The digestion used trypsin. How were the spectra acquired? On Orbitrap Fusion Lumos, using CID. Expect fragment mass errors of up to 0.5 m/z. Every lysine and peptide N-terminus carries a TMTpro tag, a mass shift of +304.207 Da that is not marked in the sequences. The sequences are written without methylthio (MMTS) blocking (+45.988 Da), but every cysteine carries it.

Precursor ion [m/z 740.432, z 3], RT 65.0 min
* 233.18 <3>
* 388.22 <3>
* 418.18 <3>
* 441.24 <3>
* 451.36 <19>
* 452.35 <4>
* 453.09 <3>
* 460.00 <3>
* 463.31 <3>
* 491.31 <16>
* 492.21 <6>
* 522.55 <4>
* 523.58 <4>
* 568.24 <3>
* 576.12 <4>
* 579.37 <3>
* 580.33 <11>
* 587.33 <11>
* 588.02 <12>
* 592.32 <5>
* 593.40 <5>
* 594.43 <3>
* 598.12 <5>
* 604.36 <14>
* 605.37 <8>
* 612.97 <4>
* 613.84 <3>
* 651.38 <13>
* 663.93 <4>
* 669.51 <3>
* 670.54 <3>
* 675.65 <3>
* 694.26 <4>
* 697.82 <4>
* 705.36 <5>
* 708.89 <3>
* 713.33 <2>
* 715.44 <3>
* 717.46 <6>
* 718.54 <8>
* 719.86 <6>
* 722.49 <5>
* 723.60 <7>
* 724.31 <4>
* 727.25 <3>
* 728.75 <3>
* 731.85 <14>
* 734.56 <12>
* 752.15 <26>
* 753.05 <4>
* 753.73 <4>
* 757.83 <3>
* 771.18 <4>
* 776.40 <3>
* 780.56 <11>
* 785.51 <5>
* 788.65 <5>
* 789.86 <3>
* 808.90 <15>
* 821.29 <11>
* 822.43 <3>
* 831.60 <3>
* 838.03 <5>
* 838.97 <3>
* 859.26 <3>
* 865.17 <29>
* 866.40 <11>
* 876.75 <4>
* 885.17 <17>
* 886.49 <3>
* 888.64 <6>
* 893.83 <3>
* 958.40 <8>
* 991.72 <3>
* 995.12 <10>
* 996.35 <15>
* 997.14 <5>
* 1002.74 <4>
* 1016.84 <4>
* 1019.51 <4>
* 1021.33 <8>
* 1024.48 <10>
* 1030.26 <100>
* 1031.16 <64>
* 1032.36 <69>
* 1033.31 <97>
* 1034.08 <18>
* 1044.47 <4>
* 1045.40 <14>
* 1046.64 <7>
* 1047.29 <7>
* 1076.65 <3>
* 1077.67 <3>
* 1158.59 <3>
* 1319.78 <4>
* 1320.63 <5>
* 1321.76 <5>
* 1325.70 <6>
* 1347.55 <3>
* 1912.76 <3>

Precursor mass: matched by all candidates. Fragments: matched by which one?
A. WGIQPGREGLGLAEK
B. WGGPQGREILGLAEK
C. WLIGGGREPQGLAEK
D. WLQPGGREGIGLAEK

Best fit: C
b and y ions that find a matching peak: 12 for A, 11 for B, 21 for C and 12 for D.

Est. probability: 0.99
Peak labels: {"451.36": "y1", "452.35": "y1 isotope", "463.31": "a1", "491.31": "b1", "492.21": "b1 isotope", "580.33": "y2", "587.33": "b8++", "604.36": "b2", "651.38": "y3", "717.46": "b3", "723.60": "y11++", "734.56": "p-H2O+++", "752.15": "y12++", "808.90": "y13++", "831.60": "b5", "865.17": "y14++", "885.17": "b14++", "888.64": "b6", "1158.59": "y8-NH3"}